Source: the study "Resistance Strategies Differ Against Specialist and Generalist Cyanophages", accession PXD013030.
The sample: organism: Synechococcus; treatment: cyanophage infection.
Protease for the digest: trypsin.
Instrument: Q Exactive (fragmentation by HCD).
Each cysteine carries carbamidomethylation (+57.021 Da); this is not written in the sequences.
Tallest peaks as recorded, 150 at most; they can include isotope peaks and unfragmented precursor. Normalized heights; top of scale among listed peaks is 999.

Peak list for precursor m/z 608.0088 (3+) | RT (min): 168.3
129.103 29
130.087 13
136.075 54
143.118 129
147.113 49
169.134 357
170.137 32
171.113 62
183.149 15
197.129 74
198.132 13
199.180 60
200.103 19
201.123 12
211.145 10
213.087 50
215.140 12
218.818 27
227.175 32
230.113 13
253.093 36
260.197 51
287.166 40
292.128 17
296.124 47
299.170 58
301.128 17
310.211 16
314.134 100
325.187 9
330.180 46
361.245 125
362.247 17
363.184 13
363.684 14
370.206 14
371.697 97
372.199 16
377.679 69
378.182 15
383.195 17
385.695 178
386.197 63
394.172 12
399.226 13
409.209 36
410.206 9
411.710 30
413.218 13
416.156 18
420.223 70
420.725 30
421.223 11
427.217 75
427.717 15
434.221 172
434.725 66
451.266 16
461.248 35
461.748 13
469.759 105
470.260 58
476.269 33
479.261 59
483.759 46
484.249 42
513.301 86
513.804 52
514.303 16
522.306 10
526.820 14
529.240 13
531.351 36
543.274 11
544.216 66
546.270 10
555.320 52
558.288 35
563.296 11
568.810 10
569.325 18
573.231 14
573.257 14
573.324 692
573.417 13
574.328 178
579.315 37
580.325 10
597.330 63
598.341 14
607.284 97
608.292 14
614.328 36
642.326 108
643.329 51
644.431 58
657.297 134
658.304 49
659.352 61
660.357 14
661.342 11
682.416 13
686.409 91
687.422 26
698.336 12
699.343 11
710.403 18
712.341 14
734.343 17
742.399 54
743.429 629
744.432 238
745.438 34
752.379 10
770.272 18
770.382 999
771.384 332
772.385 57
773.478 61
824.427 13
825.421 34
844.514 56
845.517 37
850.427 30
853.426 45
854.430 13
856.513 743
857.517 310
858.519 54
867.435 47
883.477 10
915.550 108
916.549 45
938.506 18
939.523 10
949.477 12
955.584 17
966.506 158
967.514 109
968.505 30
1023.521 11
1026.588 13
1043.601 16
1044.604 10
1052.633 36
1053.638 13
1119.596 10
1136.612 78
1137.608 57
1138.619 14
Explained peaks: 770.382 b6 | 856.513 y8 | 573.324 y5 | 743.429 y7 | 169.134 internal PV-CO | 771.384 b6 13C | 857.517 y8 13C | 744.432 y7 13C | 385.695 b6²⁺ | 574.328 y5 13C | 434.221 b7²⁺ | 966.506 b8 | 143.118 internal LG-CO | 361.245 y3 | 967.514 b8 13C | 642.326 b5 | 314.134 internal PDT | 686.409 y6 | 1136.612 b10 | 427.217 internal LPDT | 197.129 internal PV | 434.725 b7²⁺ 13C | 544.216 internal DHYQ | 386.197 b6²⁺ 13C | 171.113 internal LG | 199.180 a2 | 479.261 b4 | 772.385 b6 13C2 | 1137.608 b10 13C | 858.519 y8 13C2 | 136.075 immonium Y | 643.329 b5 13C | 260.197 y2 | 213.087 internal PD | 147.113 y1 | 867.435 b7 | 296.124 internal PDT-H2O | 483.759 b8²⁺ | 287.166 y5²⁺ | 614.328 a5 | 253.093 internal DH | 1052.633 y10 | 461.248 b4-H2O | 745.438 y7 13C2 | 476.269 y4 | 227.175 b2 | 170.137 internal PV-CO 13C | 129.103 y1-H2O | 416.156 internal DHY | 938.506 a8 | 362.247 y3 13C | 955.584 y9 | 301.128 internal HY | 383.195 internal GLPD | 292.128 internal YQ | 310.211 internal PVL | 451.266 a4 | 183.149 internal LP-CO | 1138.619 b10 13C2 | 526.820 y10²⁺ | 198.132 internal PV 13C | 130.087 y1-NH3 | 1053.638 y10 13C | 529.240 internal LDHY | 949.477 b8-NH3 | 215.140 internal TL | 211.145 internal LP | 568.810 b10²⁺ | 752.379 b6-H2O | 325.187 internal QPV
Suggested sequence: ILDHYQPVLGLPDTLK
How sure: 99%
PTMs: none
Molecular formula: C85H136N20O24
Share of listed intensity explained: 75%
Measured neutral mass: 1821.005 Da
Stretches of unproven order: D3-H4